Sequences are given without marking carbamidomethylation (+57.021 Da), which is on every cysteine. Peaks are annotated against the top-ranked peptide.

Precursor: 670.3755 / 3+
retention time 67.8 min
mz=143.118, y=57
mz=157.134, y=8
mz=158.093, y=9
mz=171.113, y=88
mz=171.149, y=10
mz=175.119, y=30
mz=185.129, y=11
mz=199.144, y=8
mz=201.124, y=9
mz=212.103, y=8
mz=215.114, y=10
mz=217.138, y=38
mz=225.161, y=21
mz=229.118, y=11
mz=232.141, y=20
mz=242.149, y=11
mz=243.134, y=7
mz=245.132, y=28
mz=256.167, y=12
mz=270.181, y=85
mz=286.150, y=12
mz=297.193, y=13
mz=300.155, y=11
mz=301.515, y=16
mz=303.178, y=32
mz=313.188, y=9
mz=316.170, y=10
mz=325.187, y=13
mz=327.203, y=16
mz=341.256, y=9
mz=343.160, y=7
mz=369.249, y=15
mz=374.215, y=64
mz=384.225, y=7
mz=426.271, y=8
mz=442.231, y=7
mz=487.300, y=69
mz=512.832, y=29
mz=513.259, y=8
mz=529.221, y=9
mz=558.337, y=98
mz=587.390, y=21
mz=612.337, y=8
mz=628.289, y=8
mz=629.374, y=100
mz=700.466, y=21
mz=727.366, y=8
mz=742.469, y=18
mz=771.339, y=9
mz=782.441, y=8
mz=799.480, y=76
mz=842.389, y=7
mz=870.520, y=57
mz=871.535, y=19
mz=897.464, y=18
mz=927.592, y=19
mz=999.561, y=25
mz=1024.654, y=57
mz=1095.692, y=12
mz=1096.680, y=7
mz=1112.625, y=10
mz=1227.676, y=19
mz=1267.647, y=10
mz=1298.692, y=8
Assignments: 175.119 [y1], 232.141 [y2], 303.178 [y3], 374.215 [y4], 487.300 [y5], 558.337 [y6], 629.374 [y7], 799.480 [y9], 870.520 [y10], 999.561 [y11], 1227.676 [y13], 171.113 [b2], 270.181 [b3], 369.249 [b4], 426.271 [b5], 782.441 [b9], 897.464 [b10], 1267.647 [b14], 158.093 [y1-NH3], 215.114 [y2-NH3], 286.150 [y3-NH3], 143.118 [a2], 341.256 [a4], 157.134 [int LA-CO], 171.149 [int VV-CO], 185.129 [int LA], 199.144 [int VV], 201.124 [int DL-CO], 229.118 [int DL], 242.149 [int AGL], 243.134 [int LE], 256.167 [int VVG], 300.155 [int DLA], 313.188 [int VVGG], 327.203 [int AALA], 343.160 [int GGDL]
Best match: AVVVGGDLADLEAGLAALAAGR
ID confidence: high, 99%
PTMs: none
Monoisotopic mass: 2008.0953 Da
Mass error: +4.7 ppm
Cleavages seen: 17 of 21
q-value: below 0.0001
Residues whose order the peaks leave open: A1-V2, G6-A9
Probably mixed in: MLAPGGLLSLLVR [z=2] - 245.132 [b2], 316.170 [b3], 587.390 [y5], 1024.654 [y10], 1095.692 [y11]

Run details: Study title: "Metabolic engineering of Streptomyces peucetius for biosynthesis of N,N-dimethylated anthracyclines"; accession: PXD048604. The sample was prepared from Streptomyces peucetius subsp. caesius. The protease here was trypsin. Note that the data were acquired on Q Exactive HF with HCD fragmentation.